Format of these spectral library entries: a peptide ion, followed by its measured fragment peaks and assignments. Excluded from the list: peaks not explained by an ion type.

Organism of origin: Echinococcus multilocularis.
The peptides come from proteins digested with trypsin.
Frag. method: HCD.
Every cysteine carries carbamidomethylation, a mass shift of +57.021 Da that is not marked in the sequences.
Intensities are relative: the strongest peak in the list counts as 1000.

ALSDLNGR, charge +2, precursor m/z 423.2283
60.045[47] imm S
86.097[1000] imm L/I
87.056[39] imm N
88.040[45] imm D
112.087[46] imm R-17
157.134[555] a2
158.092[55] y1-17
175.119[238] y1
185.128[107] b2
232.141[23] y2
329.155[24] y3-17
346.184[54] y3
459.268[143] y4
574.298[64] y5
661.327[234] y6
Est. probability: 0.99

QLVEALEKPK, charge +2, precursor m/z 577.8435
84.045[204] imm E-18
84.081[415] imm K-17
86.097[630] imm L/I
101.072[186] a1
102.056[160] imm E
129.103[1000] y1-18
130.087[159] y1-17
147.113[338] y1
214.155[545] a2
224.140[301] b2-18
226.155[159] y2-18
242.150[212] b2
244.166[544] y2
300.155[124] int(VEA)
314.171[121] int(EAL)
323.208[92] b3-18
324.191[177] b3-17
341.219[110] b3
372.261[208] y3
398.733[89] y7-18^2
443.212[112] int(EALE)
501.303[113] y4
523.293[118] b5-18
524.272[119] b5-17
568.842[287] p-18^2
614.391[182] y5
685.426[280] y6
765.413[98] b7-18
814.467[323] y7
913.533[260] y8
Est. probability: 0.99

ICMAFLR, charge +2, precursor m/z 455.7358
86.097[1000] imm L/I
104.053[42] imm M
112.087[23] imm R-17
120.081[175] imm F
133.043[43] imm C(cam)
158.093[59] y1-17
175.119[223] y1
246.127[29] a2
271.176[38] y2-17
274.122[74] b2
288.203[26] y2
350.152[32] int(MAF)
363.116[31] int(CMA)
418.247[24] y3-17
435.274[37] y3
506.309[136] y4
637.349[238] y5
797.381[131] y6
Est. probability: 0.99

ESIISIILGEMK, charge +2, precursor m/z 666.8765
102.056[57] a1
104.053[60] imm M
129.102[180] y1-18
130.087[60] y1-17
147.113[198] y1
173.129[174] int(SI-28)
183.113[76] int(SI-18)
187.072[45] int(GE)
189.087[173] a2
199.072[575] b2-18
199.181[265] int(II-28)
201.124[313] int(SI)
217.082[390] b2
227.175[182] int(II)
260.144[55] y2-18
278.153[446] y2
284.195[40] int(ILG)
296.197[212] int(SII-18)
300.155[169] int(LGE)
312.155[638] b3-18
314.208[305] int(SII)
318.114[40] int(GEM)
330.166[278] b3
389.185[135] y3-18
407.196[69] y3
413.240[92] int(ILGE)
425.239[101] b4-18
427.290[100] int(IISI)
431.197[70] int(LGEM)
464.217[630] y4
512.273[99] b5-18
577.302[574] y5
690.385[552] y6
803.471[249] y7
890.502[1000] y8
1003.584[409] y9
1116.667[53] y10
Est. probability: 0.99